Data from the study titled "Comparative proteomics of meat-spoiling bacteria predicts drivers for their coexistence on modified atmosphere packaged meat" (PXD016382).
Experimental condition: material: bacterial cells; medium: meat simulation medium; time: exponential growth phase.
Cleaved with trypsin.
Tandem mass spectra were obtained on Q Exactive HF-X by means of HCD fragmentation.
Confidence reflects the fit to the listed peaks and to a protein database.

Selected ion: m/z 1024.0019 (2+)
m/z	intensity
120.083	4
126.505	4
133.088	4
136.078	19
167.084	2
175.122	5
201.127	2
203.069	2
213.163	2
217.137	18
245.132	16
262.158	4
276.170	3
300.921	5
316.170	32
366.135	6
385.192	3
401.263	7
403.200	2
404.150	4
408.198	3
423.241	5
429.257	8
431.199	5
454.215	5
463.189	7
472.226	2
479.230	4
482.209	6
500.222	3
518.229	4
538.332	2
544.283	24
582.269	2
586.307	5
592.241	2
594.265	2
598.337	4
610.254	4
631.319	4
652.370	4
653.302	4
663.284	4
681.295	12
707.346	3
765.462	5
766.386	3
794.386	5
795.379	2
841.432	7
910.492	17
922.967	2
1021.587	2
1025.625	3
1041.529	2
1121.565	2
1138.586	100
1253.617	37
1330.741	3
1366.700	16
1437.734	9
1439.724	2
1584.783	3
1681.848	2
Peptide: SDYPFAIDPMPNLYFTR (firm, 99%)
Formula: C96H135N21O27S | Precursor mass error: +16.4 ppm | Intensity explained: 78% | Cleavages seen: 13 of 16 | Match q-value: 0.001 | Organism: Carnobacterium divergens | Precursor neutral mass: 2045.989 Da
Annotation: immonium F (120.083); immonium Y (136.078); y1 (175.122); b2 (203.069); int(PF-CO) (217.137); int(PF) (245.132); y2 (276.170); int(PFA) (316.170); b3 (366.135); int(YPF) (408.198); y3 (423.241); int(PFAI) (429.257); b4 (463.189); int(PFAID) (544.283); y4 (586.307); b5-H2O (592.241); b5 (610.254); a6 (653.302); b6-H2O (663.284); b6 (681.295); a7 (766.386); b7 (794.386); y14 2+ (841.432); y7 (910.492); y15 2+ (922.967); y8 (1041.529); y9-NH3 (1121.565); y9 (1138.586); y10 (1253.617); y11 (1366.700); y12 (1437.734); y14 (1681.848)